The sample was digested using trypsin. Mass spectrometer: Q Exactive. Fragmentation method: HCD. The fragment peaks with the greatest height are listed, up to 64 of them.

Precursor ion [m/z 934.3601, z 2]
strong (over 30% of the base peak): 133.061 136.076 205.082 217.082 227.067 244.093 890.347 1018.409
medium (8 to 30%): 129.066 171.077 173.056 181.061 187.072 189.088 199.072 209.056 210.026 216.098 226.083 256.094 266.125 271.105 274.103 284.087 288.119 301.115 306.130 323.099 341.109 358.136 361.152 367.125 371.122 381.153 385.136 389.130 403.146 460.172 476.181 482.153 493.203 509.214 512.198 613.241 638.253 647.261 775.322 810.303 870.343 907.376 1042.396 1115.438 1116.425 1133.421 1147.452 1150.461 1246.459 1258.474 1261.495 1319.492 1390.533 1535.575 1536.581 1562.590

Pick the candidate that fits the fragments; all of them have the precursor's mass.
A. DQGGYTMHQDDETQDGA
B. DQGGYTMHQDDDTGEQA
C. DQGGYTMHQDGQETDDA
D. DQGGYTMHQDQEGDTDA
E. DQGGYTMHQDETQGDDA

Select D (DQGGYTMHQDQEGDTDA).

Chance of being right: 0.99
Assignments: 205.082 = y2; 306.130 = y3; 1115.438 = y10; 1246.459 = y11; 244.093 = b2; 301.115 = b3; 358.136 = b4; 890.347 = b8; 1018.409 = b9; 1133.421 = b10; 1261.495 = b11; 1390.533 = b12; 1562.590 = b14; 187.072 = y2-18; 288.119 = y3-18; 403.146 = y4-18; 460.172 = y5-18; 226.083 = b2-18; 227.067 = b2-17; 284.087 = b3-17; 341.109 = b4-17; 216.098 = a2; 173.056 = internal GD; 189.088 = internal DT-28; 199.072 = internal DT-18; 217.082 = internal DT; 256.094 = internal GDT-18; 266.125 = internal HQ; 274.103 = internal GDT; 381.153 = internal HQD; 389.130 = internal GDTD; 509.214 = internal HQDQ; 136.076 = immonium Y